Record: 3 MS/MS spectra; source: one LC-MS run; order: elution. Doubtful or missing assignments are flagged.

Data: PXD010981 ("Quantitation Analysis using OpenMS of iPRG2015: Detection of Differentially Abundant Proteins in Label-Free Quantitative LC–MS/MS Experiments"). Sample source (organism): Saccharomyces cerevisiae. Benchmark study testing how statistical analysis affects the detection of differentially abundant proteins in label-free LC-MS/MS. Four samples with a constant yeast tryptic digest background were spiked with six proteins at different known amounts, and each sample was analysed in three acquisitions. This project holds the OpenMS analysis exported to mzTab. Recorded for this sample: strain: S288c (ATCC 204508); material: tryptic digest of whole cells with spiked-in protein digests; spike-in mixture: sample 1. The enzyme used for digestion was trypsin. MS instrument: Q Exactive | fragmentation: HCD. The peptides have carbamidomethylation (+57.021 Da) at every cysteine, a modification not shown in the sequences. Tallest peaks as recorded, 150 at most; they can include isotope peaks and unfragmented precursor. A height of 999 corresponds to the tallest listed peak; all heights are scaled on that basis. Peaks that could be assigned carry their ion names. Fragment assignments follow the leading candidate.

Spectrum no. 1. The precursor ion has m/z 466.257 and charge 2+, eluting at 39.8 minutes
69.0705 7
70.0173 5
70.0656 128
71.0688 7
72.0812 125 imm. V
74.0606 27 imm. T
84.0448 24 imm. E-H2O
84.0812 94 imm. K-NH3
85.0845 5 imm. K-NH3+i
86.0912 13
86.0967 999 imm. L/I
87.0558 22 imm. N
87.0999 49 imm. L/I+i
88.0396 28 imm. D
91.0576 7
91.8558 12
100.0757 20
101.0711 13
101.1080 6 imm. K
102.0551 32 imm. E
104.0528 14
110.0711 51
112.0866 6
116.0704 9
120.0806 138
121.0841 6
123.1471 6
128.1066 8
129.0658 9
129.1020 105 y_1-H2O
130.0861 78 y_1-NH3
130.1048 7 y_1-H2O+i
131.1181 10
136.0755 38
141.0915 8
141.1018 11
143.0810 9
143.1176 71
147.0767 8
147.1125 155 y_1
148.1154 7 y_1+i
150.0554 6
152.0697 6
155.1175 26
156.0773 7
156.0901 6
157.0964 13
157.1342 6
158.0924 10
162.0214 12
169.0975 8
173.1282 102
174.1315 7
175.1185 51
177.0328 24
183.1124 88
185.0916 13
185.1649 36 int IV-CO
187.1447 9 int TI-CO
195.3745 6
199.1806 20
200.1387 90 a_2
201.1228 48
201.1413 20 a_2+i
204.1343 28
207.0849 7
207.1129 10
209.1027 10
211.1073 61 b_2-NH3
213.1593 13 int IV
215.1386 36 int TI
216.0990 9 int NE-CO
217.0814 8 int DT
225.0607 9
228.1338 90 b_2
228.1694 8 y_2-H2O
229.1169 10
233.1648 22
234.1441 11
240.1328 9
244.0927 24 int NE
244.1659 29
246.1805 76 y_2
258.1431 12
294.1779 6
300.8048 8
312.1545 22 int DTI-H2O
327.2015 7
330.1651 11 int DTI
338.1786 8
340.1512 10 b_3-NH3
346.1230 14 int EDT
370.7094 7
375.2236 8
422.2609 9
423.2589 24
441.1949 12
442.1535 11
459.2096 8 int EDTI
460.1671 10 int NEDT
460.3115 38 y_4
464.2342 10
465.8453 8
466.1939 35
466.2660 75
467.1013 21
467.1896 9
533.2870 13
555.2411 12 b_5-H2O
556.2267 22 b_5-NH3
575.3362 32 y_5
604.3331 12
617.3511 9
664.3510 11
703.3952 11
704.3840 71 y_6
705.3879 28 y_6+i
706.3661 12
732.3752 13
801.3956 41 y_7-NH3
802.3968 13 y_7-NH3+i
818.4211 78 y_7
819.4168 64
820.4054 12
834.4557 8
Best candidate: LNEDTIVK
Estimated confidence: 99%
Elemental formula: C40H70N10O15; Matched intensity: 62%; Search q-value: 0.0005; Protein match: Xylulose kinase (XKS1, P42826)

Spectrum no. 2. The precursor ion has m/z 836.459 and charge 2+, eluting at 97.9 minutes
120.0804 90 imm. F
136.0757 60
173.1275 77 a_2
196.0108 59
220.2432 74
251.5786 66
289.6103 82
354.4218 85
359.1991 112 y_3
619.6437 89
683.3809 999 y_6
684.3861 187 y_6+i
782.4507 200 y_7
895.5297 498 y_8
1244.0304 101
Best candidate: ISSDFNLLVPNLSPR
Estimated confidence: 90%
Elemental formula: C75H122N20O23; Matched intensity: 78%; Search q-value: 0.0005; Protein match: Uncharacterized protein YEL043W (YEL043W, P32618)

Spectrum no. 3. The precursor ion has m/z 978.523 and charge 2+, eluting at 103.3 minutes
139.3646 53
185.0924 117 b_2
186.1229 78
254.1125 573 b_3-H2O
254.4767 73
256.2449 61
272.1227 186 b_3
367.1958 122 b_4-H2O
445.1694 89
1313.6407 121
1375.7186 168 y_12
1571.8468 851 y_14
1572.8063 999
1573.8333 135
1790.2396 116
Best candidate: SPSIPVSSEFANELLPIR
Estimated confidence: 60%